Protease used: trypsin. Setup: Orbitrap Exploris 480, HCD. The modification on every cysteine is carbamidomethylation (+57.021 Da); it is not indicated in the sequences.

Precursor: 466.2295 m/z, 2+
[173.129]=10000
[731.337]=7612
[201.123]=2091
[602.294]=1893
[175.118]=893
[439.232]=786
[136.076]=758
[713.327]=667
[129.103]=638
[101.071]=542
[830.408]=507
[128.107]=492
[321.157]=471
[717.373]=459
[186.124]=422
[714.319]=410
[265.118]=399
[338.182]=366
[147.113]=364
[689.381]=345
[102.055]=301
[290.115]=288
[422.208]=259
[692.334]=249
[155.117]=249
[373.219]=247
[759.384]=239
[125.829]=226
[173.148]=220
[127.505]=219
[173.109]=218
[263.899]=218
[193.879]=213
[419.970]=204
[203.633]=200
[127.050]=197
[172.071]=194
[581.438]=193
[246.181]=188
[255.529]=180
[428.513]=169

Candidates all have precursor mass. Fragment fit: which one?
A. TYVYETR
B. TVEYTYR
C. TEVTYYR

Selected: B, TVEYTYR.

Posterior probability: 99%
Explained peaks:
102.055 Imm-E
136.076 Imm-Y
173.129 a2
175.118 y1
201.123 b2
265.118 internal YT
321.157 y2-NH3
338.182 y2
422.208 y3-NH3
439.232 y3
602.294 y4
713.327 y5-H2O
731.337 y5
830.408 y6